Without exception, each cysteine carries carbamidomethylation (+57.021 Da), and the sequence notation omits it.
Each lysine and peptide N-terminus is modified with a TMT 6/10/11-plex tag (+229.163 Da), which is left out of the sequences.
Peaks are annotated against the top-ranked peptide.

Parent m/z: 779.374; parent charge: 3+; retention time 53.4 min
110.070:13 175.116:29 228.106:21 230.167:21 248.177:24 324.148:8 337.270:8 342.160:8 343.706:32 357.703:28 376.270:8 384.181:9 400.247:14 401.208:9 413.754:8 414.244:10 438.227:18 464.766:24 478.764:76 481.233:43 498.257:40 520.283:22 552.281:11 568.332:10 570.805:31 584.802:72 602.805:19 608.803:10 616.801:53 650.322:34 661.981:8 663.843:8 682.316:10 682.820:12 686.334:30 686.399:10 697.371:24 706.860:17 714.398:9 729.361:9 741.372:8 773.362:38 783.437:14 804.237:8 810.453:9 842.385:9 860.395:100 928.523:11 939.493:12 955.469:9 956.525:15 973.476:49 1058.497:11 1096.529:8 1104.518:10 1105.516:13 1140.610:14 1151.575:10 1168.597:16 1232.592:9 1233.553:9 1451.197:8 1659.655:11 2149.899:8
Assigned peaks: 175.116 y1+ | 401.208 y3+ | 498.257 y4+ | 686.334 y6+ | 773.362 y7+ | 860.395 y8+ | 973.476 y9+ | 1104.518 y10+ | 1233.553 y11+ | 714.398 b4+ | 357.703 b4++ | 414.244 b5++ | 956.525 b6+ | 478.764 b6++ | 552.281 b7++ | 1232.592 b8+ | 616.801 b8++ | 682.316 b9++ | 384.181 y3-NH3+ | 481.233 y4-NH3+ | 842.385 y8-H2O+ | 955.469 y9-H2O+ | 568.332 b3-NH3+ | 697.371 b4-NH3+ | 810.453 b5-NH3+ | 939.493 b6-NH3+ | 1168.597 b8-CH4SO+ | 686.399 a4+ | 928.523 a6+ | 324.148 internal PPE | 230.167 cleaved tag | 682.820 b9++ isotope | 1105.516 y10+ isotope
Matches:
1. RAQELEM[+15.9949]EMLSSTSPPER	very strong
PTMs: oxidation on M7
Share of listed intensity explained: 60%
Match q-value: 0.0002
Species: Mus musculus

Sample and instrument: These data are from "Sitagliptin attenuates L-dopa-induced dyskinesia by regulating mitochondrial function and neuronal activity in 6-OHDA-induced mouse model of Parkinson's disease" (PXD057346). The specimen is from Mus musculus. Sample details: run type: fraction series; material: striatum; mixed conditions: vehicle + L-dopa and sitagliptin + L-dopa; fraction: fraction 07. The digest was prepared with trypsin. For these measurements the instrument was Orbitrap Exploris 240 and fragmentation was done by HCD.